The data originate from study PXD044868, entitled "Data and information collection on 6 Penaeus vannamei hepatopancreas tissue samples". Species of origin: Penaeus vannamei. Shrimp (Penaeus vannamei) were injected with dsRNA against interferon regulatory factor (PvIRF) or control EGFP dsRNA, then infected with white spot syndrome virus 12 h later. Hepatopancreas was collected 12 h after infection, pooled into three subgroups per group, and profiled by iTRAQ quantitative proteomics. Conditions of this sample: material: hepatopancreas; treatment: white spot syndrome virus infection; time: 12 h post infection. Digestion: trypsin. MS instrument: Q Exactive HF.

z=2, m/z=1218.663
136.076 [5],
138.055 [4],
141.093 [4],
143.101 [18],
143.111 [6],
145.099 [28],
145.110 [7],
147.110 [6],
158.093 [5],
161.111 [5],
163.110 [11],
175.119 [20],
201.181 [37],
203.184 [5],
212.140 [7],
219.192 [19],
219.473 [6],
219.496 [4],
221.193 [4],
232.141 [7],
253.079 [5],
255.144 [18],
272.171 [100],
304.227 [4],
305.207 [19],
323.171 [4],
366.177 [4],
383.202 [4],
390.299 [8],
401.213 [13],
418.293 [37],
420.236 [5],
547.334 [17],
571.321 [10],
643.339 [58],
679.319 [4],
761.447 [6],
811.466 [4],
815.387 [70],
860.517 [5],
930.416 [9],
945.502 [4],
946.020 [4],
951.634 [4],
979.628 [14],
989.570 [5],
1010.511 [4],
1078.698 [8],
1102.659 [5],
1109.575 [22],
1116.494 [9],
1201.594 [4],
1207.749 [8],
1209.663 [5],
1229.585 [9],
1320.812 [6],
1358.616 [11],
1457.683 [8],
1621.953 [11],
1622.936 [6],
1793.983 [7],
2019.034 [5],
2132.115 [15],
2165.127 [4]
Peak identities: 175.119 (y1), 272.171 (y2), 401.213 (y3), 643.339 (y5), 815.387 (y7), 930.416 (y8), 1116.494 (y9), 1229.585 (y10), 1358.616 (y11), 1457.683 (y12), 945.502 (y13^2+), 2019.034 (y14), 418.293 (b1), 547.334 (b2), 979.628 (b3), 1078.698 (b4), 1207.749 (b5), 1320.812 (b6), 1621.953 (b8), 811.466 (b8^2+), 1793.983 (b10), 2165.127 (b13), 158.093 (y1-NH3), 255.144 (y2-NH3), 383.202 (y3-H2O), 390.299 (a1), 951.634 (a3), 1209.663 (precursor-H2O^2+)
Likeliest peptide: [iTRAQ8plex]-IEK[iTRAQ8plex]VELWDGDLEEPR
Posterior probability: 0.99
Formula: C95[13C]14H174N26[15N]2O34
Theoretical neutral mass: 2435.3158 Da
Matched intensity: 60%
Protein match: Phosphotransferase (C7M84_004517, A0A423TKA2)
Residues: 222-236
Observed mass: 2435.311 Da
Residues the ladder does not order: G9-D10, L11-E12